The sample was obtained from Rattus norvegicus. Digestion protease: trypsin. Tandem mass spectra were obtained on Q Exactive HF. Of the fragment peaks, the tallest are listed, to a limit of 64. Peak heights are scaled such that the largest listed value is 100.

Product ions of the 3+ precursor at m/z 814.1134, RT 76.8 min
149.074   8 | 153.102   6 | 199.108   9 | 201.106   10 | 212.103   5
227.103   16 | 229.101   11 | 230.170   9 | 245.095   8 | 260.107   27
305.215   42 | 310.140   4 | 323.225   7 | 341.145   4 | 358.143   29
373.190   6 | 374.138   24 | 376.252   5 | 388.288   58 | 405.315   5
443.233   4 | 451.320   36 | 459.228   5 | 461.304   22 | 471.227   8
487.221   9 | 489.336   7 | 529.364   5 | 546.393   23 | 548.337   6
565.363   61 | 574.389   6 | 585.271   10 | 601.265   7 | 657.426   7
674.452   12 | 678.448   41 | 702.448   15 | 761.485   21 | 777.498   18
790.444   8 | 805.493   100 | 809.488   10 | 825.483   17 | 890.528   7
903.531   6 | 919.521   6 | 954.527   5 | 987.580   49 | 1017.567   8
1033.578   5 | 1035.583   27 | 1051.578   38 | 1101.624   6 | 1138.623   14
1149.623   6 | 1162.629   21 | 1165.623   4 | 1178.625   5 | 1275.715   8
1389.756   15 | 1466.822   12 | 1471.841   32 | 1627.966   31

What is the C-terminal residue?
Lysine, symbol K.

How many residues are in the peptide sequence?
It has 15 residues.

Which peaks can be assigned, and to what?
451.320 [y1], 565.363 [y2], 678.448 [y3], 825.483 [y4], 954.527 [y5], 1051.578 [y6], 1165.623 [y7], 260.107 [b2], 373.190 [b3], 805.493 [b4], 1033.578 [b6], 1162.629 [b7], 1275.715 [b8], 1389.756 [b9], 548.337 [y2-NH3], 761.485 [y4-CH4SO], 890.528 [y5-CH4SO], 987.580 [y6-CH4SO], 1101.624 [y7-CH4SO], 777.498 [a4], 341.145 [int. NPE], 358.143 [int. PME], 374.138 [int. PEM[Oxidation]], 471.227 [int. PMEI], 487.221 [int. PEM[Oxidation]L], 585.271 [int. PMEIN], 601.265 [int. PEM[Oxidation]LN], 674.452 [int. QLK[TMTpro]], 790.444 [int. K[TMTpro]PME], 305.215 [tag ion]

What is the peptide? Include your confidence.
MQLK[TMTpro]PMEINPEM[Oxidation]LNK[TMTpro]
Assignment confidence: 0.99
Next best: none close